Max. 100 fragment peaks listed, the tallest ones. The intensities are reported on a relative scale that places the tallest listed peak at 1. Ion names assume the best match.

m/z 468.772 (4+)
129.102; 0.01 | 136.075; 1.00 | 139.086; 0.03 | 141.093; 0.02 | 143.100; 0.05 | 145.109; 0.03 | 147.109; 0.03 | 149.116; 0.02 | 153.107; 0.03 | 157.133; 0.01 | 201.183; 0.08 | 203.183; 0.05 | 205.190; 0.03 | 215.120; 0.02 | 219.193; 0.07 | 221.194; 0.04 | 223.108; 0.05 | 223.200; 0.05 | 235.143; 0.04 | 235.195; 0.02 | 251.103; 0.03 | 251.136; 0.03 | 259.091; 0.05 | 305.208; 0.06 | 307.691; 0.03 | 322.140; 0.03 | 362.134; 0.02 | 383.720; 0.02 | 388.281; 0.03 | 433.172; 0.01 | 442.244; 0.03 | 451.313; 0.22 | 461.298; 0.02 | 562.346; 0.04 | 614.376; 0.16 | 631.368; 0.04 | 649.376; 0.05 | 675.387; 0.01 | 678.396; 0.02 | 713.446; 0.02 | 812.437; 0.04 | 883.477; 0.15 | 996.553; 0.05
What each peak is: 136.075 [Y immonium], 223.108 [SY-CO internal], 251.103 [SY internal], 305.208 [whole tag], 307.691 [y2++], 442.244 [b5++], 451.313 [y1+], 562.346 [b2+], 614.376 [y2+], 631.368 [b3-H2O+], 649.376 [b3+], 713.446 [y3+], 812.437 [b4+], 883.477 [b5+], 996.553 [b6+]
Shortlist:
#1 K(itraq8)ESYAIYVYK(itraq8), probable, 95%
Mods: an iTRAQ 8-plex tag on K1 and an iTRAQ 8-plex tag on K10 | Formula: C75[13C]14H138N18[15N]2O23 | Backbone bonds with an ion: 8 of 9 | Measured neutral mass: 1871.059 Da | Order taken from the database: K1-E2

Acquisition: This sample is of Ctenopharyngodon idella origin. Proteins were cut into peptides with trypsin. Which instrument? Q Exactive.